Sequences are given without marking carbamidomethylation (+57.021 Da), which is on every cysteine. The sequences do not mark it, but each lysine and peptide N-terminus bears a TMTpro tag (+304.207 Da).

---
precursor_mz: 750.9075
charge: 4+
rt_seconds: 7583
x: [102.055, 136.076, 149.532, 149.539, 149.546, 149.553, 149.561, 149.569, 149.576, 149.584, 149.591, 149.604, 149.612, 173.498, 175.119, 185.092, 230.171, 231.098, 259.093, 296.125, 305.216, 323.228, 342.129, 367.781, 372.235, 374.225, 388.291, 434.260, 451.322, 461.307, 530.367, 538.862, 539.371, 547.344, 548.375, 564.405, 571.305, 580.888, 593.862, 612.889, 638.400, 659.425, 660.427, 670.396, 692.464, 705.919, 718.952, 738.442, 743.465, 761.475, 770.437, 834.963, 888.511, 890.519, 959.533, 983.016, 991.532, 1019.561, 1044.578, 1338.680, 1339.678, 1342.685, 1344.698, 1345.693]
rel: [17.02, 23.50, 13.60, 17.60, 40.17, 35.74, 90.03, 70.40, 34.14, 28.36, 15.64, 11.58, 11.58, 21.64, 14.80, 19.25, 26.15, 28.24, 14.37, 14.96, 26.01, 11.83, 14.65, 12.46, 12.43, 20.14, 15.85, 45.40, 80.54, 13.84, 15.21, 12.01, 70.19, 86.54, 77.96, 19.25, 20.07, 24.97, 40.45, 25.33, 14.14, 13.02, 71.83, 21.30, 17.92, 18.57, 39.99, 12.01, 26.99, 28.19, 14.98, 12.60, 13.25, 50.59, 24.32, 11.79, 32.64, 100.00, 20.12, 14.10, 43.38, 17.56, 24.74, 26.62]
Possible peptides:
#1 EIITEEPSEEEADM[+15.9949]PKPK	99%
Molecular formula: C112[13C]21H217N23[15N]6O45S; Calculated mass: 2999.5831 Da; Precursor error: +5.9 ppm; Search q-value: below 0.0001; Source protein: Nucleolar RNA helicase 2 (Ddx21, Q9JIK5); Organism: Mus musculus; Observed mass: 2999.601 Da; Residues whose order the peaks leave open: P7-E9, P15-K16
Peak labels: E immonium at 102.055, PS internal at 185.092, TE internal at 231.098, EE internal at 259.093, cleaved tag at 305.216, b1 at 434.260, y1 at 451.322, y2-H2O at 530.367, y4++ at 539.371, b2 at 547.344, y2 at 548.375, y5-CH4SO++ at 580.888, y5++ at 612.889, y6-CH4SO++ at 638.400, b3 at 660.427, y6++ at 670.396, y7++ at 705.919, y8-CH4SO++ at 738.442, b4-H2O at 743.465, b4 at 761.475, y8++ at 770.437, y9++ at 834.963, b5 at 890.519, y12-CH4SO++ at 959.533, y12-NH3++ at 983.016, y12++ at 991.532, b6 at 1019.561

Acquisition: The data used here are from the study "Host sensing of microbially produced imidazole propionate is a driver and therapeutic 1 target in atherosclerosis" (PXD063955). The sample under study is from Mus musculus. Peptides were produced with trypsin as the protease. MS2 spectra: HCD, acquired on Orbitrap Fusion.